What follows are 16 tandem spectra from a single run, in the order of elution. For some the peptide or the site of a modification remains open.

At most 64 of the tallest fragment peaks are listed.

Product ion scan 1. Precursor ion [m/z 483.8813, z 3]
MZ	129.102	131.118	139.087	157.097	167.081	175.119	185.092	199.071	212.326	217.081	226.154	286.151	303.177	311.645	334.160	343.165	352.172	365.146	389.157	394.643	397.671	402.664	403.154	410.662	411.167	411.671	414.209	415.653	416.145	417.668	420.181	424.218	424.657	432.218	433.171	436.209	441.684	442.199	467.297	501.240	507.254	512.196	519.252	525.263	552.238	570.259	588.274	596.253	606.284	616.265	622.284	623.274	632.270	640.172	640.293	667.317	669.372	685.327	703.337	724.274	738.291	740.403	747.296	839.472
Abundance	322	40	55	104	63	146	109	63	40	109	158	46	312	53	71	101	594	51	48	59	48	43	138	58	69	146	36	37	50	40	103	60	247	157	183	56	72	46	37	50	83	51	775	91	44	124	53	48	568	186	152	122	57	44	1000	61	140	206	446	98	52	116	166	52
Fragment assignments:
* 157.097 = PS-CO internal
* 167.081 = PS-H2O internal
* 175.119 = y1
* 185.092 = PS internal
* 199.071 = TD-H2O internal
* 217.081 = TD internal
* 286.151 = y2-NH3
* 303.177 = y2
* 343.165 = y6-H2O²⁺
* 352.172 = y6²⁺
* 365.146 = b6-H2O²⁺
* 414.209 = y3-H2O
* 432.218 = y3
* 501.240 = y4-H2O
* 519.252 = y4
* 588.274 = y5-H2O
* 606.284 = y5
* 632.270 = b5
* 685.327 = y6-H2O
* 703.337 = y6
* 747.296 = b6
Peptide matches:
1) KP(ox)C(cam)ETDPSSEQR: leaning

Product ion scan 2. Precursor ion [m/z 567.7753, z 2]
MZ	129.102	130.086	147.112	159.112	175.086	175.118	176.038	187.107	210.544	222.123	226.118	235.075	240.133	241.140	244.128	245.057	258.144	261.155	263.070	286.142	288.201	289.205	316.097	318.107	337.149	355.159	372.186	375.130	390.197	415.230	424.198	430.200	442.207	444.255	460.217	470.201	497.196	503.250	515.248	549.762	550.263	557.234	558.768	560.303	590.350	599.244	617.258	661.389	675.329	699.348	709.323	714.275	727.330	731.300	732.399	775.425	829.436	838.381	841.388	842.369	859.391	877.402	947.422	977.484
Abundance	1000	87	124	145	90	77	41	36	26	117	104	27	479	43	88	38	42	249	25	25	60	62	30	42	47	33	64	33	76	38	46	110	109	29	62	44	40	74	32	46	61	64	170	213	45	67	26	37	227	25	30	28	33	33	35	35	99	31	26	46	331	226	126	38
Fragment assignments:
* 129.102 = y1-H2O
* 130.086 = y1-NH3
* 147.112 = y1
* 240.133 = b2-H2O
* 244.128 = y2-NH3
* 258.144 = b2
* 261.155 = y2
* 286.142 = DGL internal
* 318.107 = W(ox)D internal
* 372.186 = y3-H2O
* 375.130 = W(ox)DG internal
* 390.197 = y3
* 430.200 = y7-H2O²⁺
* 442.207 = b3-H2O
* 460.217 = b3
* 503.250 = y8²⁺
* 557.234 = b4-H2O
* 558.768 = prec-H2O²⁺
* 560.303 = y5
* 675.329 = y6
* 859.391 = y7-H2O
* 877.402 = y7
Peptide matches:
1) EKW(ox)DGLENK: fairly confident
Precursor error: +0.7 ppm
Explained intensity: 65%
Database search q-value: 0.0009
Order not shown by the fragments: G5-L6

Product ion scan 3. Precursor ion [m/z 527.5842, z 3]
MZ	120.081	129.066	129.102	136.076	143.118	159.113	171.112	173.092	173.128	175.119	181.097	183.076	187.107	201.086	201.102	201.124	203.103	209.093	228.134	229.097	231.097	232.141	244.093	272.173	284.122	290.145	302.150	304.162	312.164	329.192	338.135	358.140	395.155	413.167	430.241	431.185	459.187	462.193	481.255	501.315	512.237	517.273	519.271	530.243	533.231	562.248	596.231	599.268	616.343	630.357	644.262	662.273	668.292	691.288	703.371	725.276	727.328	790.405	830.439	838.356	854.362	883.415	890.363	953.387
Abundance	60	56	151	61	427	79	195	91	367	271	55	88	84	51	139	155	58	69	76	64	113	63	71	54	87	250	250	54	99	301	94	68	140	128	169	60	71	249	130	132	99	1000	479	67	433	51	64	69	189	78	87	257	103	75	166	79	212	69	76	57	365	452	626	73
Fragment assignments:
* 173.092 = a2
* 175.119 = y1
* 183.076 = b2-H2O
* 201.086 = b2
* 232.141 = y2
* 284.122 = b3-H2O
* 312.164 = y3-NH3
* 329.192 = y3
* 413.167 = b4-H2O
* 430.241 = y4
* 512.237 = b5-H2O
* 517.273 = y5
* 530.243 = b5
* 599.268 = b6-H2O
* 616.343 = y6
* 703.371 = y7
* 790.405 = y8
Peptide matches:
1) EATEVSSSSSVSTPGR: confident
Precursor error: -1.1 ppm
Explained intensity: 29%
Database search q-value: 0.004
Specificity: one end was not made by the enzyme
Order not shown by the fragments: E1-A2, T3-V5

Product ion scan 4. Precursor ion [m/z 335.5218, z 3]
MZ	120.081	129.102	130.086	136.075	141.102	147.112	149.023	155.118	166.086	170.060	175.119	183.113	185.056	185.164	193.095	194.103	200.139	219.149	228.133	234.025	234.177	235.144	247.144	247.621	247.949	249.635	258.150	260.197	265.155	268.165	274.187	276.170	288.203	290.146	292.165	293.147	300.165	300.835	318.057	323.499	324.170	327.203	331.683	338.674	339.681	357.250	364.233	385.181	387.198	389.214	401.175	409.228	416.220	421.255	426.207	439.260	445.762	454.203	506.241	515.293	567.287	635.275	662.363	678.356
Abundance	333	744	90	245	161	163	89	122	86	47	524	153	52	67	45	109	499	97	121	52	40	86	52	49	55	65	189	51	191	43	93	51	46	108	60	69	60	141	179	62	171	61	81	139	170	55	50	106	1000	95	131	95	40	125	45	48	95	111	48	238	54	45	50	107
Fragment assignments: no ion series assigned
Peptide matches: no reliable match

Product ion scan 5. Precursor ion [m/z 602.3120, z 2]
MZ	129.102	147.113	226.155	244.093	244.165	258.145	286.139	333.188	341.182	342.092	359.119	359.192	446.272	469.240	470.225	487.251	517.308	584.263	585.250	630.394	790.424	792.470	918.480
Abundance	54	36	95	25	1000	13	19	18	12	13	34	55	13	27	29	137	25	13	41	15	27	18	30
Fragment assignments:
* 129.102 = a1
* 258.145 = a2
* 286.139 = b2
* 333.188 = y3
* 446.272 = y4
* 517.308 = y5
* 630.394 = y6
* 790.424 = y7
* 918.480 = y8
Peptide matches:
1) K(fo)EQC(cam)LALGTR: doubtful
2) (fo)-KEQC(cam)LALGTR: doubtful
Same sequence; the site is what is uncertain.

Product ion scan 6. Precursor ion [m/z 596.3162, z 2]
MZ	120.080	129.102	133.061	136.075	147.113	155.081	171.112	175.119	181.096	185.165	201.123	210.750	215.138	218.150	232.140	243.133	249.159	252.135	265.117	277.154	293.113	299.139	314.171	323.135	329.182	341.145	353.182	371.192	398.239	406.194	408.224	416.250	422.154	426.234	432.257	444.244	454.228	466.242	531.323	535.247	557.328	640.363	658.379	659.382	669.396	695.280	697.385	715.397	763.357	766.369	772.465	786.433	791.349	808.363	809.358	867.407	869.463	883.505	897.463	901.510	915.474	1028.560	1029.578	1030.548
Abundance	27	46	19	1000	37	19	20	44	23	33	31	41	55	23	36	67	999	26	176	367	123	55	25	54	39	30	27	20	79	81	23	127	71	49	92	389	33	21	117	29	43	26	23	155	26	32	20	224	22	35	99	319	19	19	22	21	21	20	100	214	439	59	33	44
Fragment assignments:
* 129.102 = y1-H2O
* 136.075 = imm Y
* 147.113 = y1
* 201.123 = y2-NH3
* 215.138 = TL internal
* 218.150 = y2
* 243.133 = LE internal
* 249.159 = a2
* 277.154 = b2
* 314.171 = LEA internal
* 329.182 = y3-H2O
* 371.192 = LEAG internal
* 406.194 = b3
* 426.234 = y4-H2O
* 444.244 = y4
* 557.328 = y5
* 640.363 = y6-H2O
* 658.379 = y6
* 697.385 = y7-H2O
* 715.397 = y7
* 786.433 = y8
* 897.463 = y9-H2O
* 915.474 = y9
* 1028.560 = y10
Peptide matches:
1) YLEAGTLPT(fo)AK: fairly confident
Precursor error: -0.4 ppm
Explained intensity: 68%
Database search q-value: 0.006
Order not shown by the fragments: P8-T9

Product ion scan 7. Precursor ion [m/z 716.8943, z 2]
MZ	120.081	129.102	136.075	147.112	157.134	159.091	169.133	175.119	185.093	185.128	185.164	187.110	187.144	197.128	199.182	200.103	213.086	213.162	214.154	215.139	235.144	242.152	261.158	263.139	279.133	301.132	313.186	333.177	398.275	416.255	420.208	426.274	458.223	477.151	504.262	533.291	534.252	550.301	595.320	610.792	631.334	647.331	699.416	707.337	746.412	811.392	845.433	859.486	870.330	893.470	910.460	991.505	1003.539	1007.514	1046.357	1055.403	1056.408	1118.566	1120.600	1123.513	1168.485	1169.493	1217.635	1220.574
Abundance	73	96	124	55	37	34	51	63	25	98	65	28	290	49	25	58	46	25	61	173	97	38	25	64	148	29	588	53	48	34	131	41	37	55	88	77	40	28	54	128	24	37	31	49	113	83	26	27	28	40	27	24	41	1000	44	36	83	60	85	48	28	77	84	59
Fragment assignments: no ion series assigned
Peptide matches: not identified

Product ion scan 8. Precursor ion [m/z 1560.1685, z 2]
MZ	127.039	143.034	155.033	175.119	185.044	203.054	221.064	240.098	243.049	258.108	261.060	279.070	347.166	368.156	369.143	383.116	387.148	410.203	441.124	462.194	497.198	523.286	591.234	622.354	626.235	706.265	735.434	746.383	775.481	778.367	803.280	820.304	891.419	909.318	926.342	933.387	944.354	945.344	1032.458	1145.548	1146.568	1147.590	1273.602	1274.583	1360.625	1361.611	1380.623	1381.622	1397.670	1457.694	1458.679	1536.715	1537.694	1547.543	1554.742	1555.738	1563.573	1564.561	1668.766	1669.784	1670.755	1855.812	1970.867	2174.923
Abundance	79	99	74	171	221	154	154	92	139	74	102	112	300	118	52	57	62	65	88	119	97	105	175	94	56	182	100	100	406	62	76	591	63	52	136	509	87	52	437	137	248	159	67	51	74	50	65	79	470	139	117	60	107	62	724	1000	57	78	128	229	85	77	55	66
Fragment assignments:
* 175.119 = y1
* 240.098 = b2-H2O
* 258.108 = b2
* 347.166 = y3
* 368.156 = b3-H2O
* 369.143 = b3-NH3
* 387.148 = QEE internal
* 410.203 = PPSQ internal
* 462.194 = y4
* 497.198 = b4-H2O
* 523.286 = PPSQI internal
* 591.234 = y5
* 622.354 = PPSQIV internal
* 626.235 = b5-H2O
* 706.265 = y6
* 803.280 = y7-NH3
* 820.304 = y7
* 926.342 = b8-H2O
* 933.387 = y8
* 944.354 = b8
* 1032.458 = y9
* 1145.548 = y10
* 1273.602 = y11
* 1360.625 = y12
* 1457.694 = y13
* 1536.715 = y14-H2O
* 1537.694 = y14-NH3
* 1554.742 = y14
* 1555.738 = y14+i
* 1563.573 = b14
* 1668.766 = y15
Peptide matches:
1) EQQEEGNEGFDGENPPSQIVINDEDGDR via the M+2 peak: tentative
2) EQQEEGNEGFDGEN(deam)PPSQIVINDEDGDR via the M+1 peak: tentative
The 1 Da shift has two readings: isotope or deamidation.

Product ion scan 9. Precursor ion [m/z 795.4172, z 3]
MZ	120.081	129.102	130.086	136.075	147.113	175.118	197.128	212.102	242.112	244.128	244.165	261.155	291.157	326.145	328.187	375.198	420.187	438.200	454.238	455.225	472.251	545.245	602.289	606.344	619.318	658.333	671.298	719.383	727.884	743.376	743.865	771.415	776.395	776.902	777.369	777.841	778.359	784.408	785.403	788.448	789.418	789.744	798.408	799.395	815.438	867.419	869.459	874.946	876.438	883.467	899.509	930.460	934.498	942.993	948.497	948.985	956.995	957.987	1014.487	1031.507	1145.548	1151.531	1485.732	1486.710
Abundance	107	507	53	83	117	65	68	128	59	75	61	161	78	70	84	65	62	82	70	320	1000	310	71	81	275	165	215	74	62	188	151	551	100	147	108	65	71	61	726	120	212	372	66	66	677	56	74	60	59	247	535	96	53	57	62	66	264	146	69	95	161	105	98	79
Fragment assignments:
* 120.081 = imm F
* 129.102 = y1-H2O
* 130.086 = y1-NH3
* 147.113 = y1
* 197.128 = PV internal
* 212.102 = PN internal
* 242.112 = PGS internal
* 244.128 = y2-NH3
* 261.155 = y2
* 326.145 = PNN internal
* 375.198 = y3
* 454.238 = y4-H2O
* 455.225 = y4-NH3
* 472.251 = y4
* 545.245 = b4
* 602.289 = y5-NH3
* 619.318 = y5
* 658.333 = b5
* 719.383 = b13-NH3²⁺
* 727.884 = b13²⁺
* 743.376 = y14²⁺
* 771.415 = b6
* 776.395 = b14-H2O²⁺
* 776.902 = b14-H2O²⁺+i
* 785.403 = b14²⁺
* 789.418 = prec-H2O³⁺
* 789.744 = prec-NH3³⁺
* 798.408 = y7-NH3
* 815.438 = y7
* 874.946 = b16-NH3²⁺
* 883.467 = b16²⁺
* 899.509 = b7
* 930.460 = y8
* 956.995 = b17²⁺
* 1014.487 = y9-NH3
* 1031.507 = y9
* 1145.548 = y10
* 1485.732 = y14
Peptide matches:
1) RW(ox)ADIIKPGSVNTDPVFPNNK: leaning

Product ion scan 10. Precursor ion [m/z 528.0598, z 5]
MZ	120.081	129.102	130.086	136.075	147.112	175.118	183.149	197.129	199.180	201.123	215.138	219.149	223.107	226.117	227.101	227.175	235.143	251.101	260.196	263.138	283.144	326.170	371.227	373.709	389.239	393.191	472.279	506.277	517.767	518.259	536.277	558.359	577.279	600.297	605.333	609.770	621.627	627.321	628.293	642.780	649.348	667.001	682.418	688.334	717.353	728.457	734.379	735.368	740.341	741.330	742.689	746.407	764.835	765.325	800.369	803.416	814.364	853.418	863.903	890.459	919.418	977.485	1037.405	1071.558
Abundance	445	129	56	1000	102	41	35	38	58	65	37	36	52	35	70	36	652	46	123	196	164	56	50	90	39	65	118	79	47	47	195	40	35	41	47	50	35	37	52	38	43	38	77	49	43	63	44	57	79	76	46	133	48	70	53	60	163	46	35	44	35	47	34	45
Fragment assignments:
* 120.081 = imm F
* 129.102 = y1-H2O
* 130.086 = y1-NH3
* 136.075 = imm Y
* 147.112 = y1
* 197.129 = VP internal
* 201.123 = SI internal
* 223.107 = YS-CO internal
* 227.101 = PE internal
* 235.143 = a2
* 251.101 = YS internal
* 260.196 = y2
* 263.138 = b2
* 326.170 = PEV internal
* 371.227 = y3-H2O
* 373.709 = y6²⁺
* 389.239 = y3
* 518.259 = y4-H2O
* 536.277 = y4
* 621.627 = y15³⁺
* 649.348 = y5
* 688.334 = y17³⁺
* 742.689 = y18³⁺
* 746.407 = y6
* 1071.558 = y9
Peptide matches:
1) YVFYSIHNC(cam)DKHPEVPLM(ox)EIK via the M+1 peak: fairly confident
Explained intensity: 63%
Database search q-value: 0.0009
Order not shown by the fragments: Y1-V2, S5-I6, H7-H12, P13-V15

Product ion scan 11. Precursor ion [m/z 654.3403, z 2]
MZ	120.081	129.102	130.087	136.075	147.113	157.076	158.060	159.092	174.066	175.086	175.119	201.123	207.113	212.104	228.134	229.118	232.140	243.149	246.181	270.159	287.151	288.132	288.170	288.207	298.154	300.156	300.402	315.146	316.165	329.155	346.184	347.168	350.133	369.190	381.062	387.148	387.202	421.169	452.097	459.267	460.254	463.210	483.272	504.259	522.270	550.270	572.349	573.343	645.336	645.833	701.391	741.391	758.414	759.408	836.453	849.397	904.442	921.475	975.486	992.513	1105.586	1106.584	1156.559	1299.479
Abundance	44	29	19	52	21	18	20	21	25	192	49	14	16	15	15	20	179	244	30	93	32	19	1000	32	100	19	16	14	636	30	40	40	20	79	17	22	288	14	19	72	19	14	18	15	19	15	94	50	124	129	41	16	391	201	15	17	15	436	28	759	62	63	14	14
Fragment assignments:
* 136.075 = imm Y
* 159.092 = imm W
* 175.086 = a1
* 175.119 = y1
* 228.134 = IN internal
* 232.140 = y2
* 288.170 = a2
* 298.154 = b2-H2O
* 300.156 = GEI internal
* 316.165 = b2
* 329.155 = y3-NH3
* 346.184 = y3
* 350.133 = YGE internal
* 369.190 = b3-H2O
* 387.202 = b3
* 421.169 = AYGE internal
* 459.267 = y4
* 522.270 = a4
* 550.270 = b4
* 572.349 = y5
* 645.336 = prec-H2O²⁺
* 645.833 = prec-H2O²⁺+i
* 701.391 = y6
* 741.391 = y7-NH3
* 758.414 = y7
* 904.442 = y8-NH3
* 921.475 = y8
* 975.486 = y9-NH3
* 992.513 = y9
Peptide matches:
1) W(ox)LAYGEIINGR: leaning

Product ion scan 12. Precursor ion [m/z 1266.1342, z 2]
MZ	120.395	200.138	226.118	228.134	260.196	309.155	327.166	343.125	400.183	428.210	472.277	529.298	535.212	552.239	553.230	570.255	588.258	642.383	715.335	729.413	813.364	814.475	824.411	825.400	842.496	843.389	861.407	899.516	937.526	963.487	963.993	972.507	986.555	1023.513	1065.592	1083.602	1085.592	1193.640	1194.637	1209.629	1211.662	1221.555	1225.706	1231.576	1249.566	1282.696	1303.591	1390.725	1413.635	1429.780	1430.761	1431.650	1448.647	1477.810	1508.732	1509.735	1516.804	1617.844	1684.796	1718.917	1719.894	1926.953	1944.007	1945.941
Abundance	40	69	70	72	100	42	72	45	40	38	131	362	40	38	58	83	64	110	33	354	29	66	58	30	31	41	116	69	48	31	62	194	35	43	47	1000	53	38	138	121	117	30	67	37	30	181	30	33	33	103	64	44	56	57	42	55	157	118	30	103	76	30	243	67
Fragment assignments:
* 200.138 = a2
* 226.118 = PQ internal
* 228.134 = b2
* 260.196 = y2
* 309.155 = TPQ-H2O internal
* 327.166 = TPQ internal
* 400.183 = b4
* 428.210 = TPQT internal
* 472.277 = y4
* 529.298 = y5
* 570.255 = b6-H2O
* 588.258 = b6
* 642.383 = y6
* 729.413 = y7
* 813.364 = b8
* 842.496 = y8
* 899.516 = y9
* 963.487 = y19-H2O²⁺
* 963.993 = y19-NH3²⁺
* 972.507 = y19²⁺
* 986.555 = y10
* 1065.592 = y11-H2O
* 1083.602 = y11
* 1193.640 = y12-H2O
* 1194.637 = y12-NH3
* 1211.662 = y12
* 1231.576 = b12-H2O
* 1249.566 = b12
* 1282.696 = y13
* 1303.591 = b13-NH3
* 1429.780 = y14
* 1431.650 = b14-NH3
* 1448.647 = b14
* 1516.804 = y15
* 1617.844 = y16
* 1718.917 = y17
* 1926.953 = y19-NH3
* 1944.007 = y19
Peptide matches:
1) NLN(deam)GSTPQTTSFAQPSGISLGPDLK: fairly confident
Precursor error: -0.5 ppm
Explained intensity: 77%
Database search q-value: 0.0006
Order not shown by the fragments: N1-L2, N3-G4, S5-T6, P7-Q8, P22-D23, L24-K25

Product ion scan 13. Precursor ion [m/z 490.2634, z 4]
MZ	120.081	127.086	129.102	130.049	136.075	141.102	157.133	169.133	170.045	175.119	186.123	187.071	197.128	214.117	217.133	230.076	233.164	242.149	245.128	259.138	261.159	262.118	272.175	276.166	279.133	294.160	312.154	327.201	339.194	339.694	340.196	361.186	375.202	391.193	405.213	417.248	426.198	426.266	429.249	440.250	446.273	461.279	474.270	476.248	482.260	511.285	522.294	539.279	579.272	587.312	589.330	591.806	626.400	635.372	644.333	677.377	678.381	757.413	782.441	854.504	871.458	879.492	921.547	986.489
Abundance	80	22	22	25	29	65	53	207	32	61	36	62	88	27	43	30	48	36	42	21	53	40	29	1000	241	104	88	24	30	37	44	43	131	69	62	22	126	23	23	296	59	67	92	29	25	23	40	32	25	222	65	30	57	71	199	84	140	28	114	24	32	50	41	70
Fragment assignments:
* 120.081 = imm F
* 169.133 = PV-CO internal
* 175.119 = y1
* 186.123 = NV-CO internal
* 187.071 = GE internal
* 197.128 = PV internal
* 214.117 = NV internal
* 230.076 = DN internal
* 233.164 = a2
* 259.138 = y2-NH3
* 261.159 = b2
* 262.118 = FN internal
* 276.166 = y2
* 294.160 = y5²⁺
* 312.154 = PVD internal
* 327.201 = NVL internal
* 361.186 = FNV internal
* 375.202 = b3
* 391.193 = y3
* 426.198 = PVDN internal
* 446.273 = a4
* 474.270 = b4
* 539.279 = PVDNL internal
* 587.312 = y5
* 591.806 = y11²⁺
* 644.333 = y6
* 757.413 = y7
* 871.458 = y8
* 986.489 = y9
Peptide matches:
1) IFNVLGEPVDNLGPVDTR via the M+3 peak: confident
Explained intensity: 60%
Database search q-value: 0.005
From protein: ATP synthase subunit beta, chloroplastic (atpB, P19366)
Location: 110-127
Order not shown by the fragments: I1-F2, L5-E7, P8-V9, P14-V15

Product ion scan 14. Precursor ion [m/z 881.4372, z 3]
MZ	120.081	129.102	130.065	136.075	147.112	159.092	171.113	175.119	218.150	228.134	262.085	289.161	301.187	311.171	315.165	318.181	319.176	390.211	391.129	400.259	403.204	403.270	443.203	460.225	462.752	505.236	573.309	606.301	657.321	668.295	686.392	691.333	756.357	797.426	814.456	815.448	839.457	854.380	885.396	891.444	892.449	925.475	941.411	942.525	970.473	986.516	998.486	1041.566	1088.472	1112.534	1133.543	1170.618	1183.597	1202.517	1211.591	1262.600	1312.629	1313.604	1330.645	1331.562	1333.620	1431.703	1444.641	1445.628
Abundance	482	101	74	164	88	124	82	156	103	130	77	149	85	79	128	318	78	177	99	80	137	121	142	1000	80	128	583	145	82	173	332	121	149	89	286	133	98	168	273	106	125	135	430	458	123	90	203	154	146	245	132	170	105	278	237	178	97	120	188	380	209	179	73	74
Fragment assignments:
* 171.113 = LG internal
* 175.119 = y1
* 228.134 = IN internal
* 262.085 = TC(cam) internal
* 289.161 = y2
* 315.165 = NVT internal
* 391.129 = TC(cam)E internal
* 403.204 = y3
* 443.203 = b8²⁺
* 460.225 = y4
* 573.309 = y5
* 606.301 = b11²⁺
* 657.321 = y11-NH3²⁺
* 686.392 = y6
* 756.357 = b7
* 797.426 = y7-NH3
* 814.456 = y7
* 885.396 = b8
* 925.475 = y8-NH3
* 942.525 = y8
* 998.486 = b9
* 1041.566 = y9
* 1112.534 = b10
* 1170.618 = y10
* 1183.597 = a11
* 1211.591 = b11
* 1312.629 = b12
* 1313.604 = y11-NH3
* 1330.645 = y11
* 1431.703 = y12
Peptide matches:
1) (fo)-GRDTLGQEINVTC(cam)EVQQLLGNNR: tentative
2) GRDT(fo)LGQEINVTC(cam)EVQQLLGNNR: doubtful
Same sequence; the site is what is uncertain.

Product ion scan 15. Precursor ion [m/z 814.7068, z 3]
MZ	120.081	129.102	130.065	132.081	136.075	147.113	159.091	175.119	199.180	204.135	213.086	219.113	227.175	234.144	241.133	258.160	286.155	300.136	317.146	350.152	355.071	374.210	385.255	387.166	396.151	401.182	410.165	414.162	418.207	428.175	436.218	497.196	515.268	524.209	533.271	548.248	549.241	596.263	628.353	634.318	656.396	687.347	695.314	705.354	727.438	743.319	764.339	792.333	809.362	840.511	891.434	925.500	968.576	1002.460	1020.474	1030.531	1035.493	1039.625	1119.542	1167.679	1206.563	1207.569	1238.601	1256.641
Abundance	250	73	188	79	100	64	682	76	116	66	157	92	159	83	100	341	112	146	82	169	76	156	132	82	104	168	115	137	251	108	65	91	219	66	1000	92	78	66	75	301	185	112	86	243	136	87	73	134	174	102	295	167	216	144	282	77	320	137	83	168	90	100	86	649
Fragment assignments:
* 120.081 = imm F
* 129.102 = y1-H2O
* 147.113 = y1
* 159.091 = imm W
* 213.086 = PD internal
* 234.144 = y2
* 258.160 = a2
* 286.155 = b2
* 300.136 = PW(ox) internal
* 387.166 = EWA internal
* 401.182 = b3
* 414.162 = NPDS internal
* 418.207 = y3-H2O
* 428.175 = PDSQ internal
* 436.218 = y3
* 533.271 = y4
* 548.248 = b4
* 634.318 = y5
* 687.347 = y6-H2O
* 695.314 = b5
* 705.354 = y6
* 792.333 = b6-NH3
* 809.362 = b6
* 891.434 = y7
* 1002.460 = y8-H2O
* 1020.474 = y8
* 1119.542 = y9
Peptide matches:
1) WVDFFNPDSQSVEWATPW(ox)SK: leaning

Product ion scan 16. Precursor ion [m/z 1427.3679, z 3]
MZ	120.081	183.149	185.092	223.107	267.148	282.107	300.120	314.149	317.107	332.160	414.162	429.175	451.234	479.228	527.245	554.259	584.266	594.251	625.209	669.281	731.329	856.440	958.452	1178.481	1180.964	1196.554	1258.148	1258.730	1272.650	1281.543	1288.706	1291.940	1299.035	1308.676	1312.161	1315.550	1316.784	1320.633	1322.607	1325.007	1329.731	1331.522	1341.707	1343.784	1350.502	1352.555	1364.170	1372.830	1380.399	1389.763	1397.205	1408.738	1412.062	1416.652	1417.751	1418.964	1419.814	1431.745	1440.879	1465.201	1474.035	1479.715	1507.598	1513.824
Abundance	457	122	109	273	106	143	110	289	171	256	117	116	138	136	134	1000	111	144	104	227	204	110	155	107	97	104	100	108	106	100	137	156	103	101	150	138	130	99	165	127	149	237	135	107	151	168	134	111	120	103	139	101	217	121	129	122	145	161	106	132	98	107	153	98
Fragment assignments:
* 120.081 = imm F
* 223.107 = y2
* 282.107 = DPS-H2O internal
* 300.120 = DPS internal
* 314.149 = PSF-H2O internal
* 317.107 = b3
* 332.160 = PSF internal
* 414.162 = b4
* 479.228 = PSFF internal
* 527.245 = b5
* 554.259 = y5
* 584.266 = b6
* 669.281 = y6
* 731.329 = b7
* 958.452 = b9
* 1178.481 = y11
Peptide matches:
1) SNDPIGFNIVDVLAWGSIGHIVAYYILATSSN(deam)GYDPSFFG via the M+2 peak: tentative
2) SNDPIGFNIVDVLAWGSIGHIVAYYILATSSNGYDPSFFG via the M+3 peak: tentative
The 1 Da shift has two readings: isotope or deamidation.

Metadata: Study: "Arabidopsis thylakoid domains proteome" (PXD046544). Organism: Arabidopsis thaliana. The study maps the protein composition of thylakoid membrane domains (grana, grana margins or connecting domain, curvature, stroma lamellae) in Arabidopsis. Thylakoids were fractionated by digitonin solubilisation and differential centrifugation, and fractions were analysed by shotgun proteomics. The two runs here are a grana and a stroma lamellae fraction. Sample details: strain: Col-0; genotype: wild type; material: thylakoid stroma lamellae fraction. Cleaved with trypsin. Tandem mass spectra were obtained on Q Exactive by means of HCD fragmentation.